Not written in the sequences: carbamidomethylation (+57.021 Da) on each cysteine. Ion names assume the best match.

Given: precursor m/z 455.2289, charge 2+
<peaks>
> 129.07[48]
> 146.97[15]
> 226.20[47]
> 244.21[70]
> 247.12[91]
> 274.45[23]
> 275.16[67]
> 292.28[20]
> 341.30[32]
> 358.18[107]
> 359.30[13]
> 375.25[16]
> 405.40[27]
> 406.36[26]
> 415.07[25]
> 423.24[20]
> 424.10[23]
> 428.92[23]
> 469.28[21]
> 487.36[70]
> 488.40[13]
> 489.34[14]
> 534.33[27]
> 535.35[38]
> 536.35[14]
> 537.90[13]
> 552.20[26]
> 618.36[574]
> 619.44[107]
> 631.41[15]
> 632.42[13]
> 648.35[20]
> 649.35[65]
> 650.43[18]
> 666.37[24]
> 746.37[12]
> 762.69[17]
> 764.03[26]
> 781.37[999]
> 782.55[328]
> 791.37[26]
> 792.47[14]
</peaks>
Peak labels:
y2 244.21
y3 358.18
y4 487.36
y5 618.36
y6 781.37
b2 292.28
b4 552.20
b5 666.37
y1-H2O 129.07
y2-H2O 226.20
y3-NH3 341.30
y4-H2O 469.28
b2-NH3 275.16
b4-H2O 534.33
b4-NH3 535.35
b5-H2O 648.35
b5-NH3 649.35
y3 13C 359.30
y4 13C 488.40
b4-NH3 13C 536.35
y5 13C 619.44
b5-NH3 13C 650.43
y6 13C 782.55
Ranking:
* KYMENPK, almost certain
Modified residues: none; Mass error: +0.7 ppm; Share of listed intensity explained: 86%; Bonds covered: 5 of 6; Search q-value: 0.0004; Source protein: DEAD-box ATP-dependent RNA helicase CshB (cshB, P54475); Measured neutral mass: 908.443 Da; Residues whose order the peaks leave open: P6-K7

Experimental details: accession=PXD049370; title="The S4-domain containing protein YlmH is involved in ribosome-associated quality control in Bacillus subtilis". The sample was sourced from Bacillus subtilis subsp. subtilis str. 168. Sample details: strain: 168; material: cells; medium: LB; extract: anti-FLAG affinity pull-down, in-gel tryptic digest. Protease: trypsin. MS used: Q Exactive Plus. MS2 resolution: low (0.5 m/z tolerance).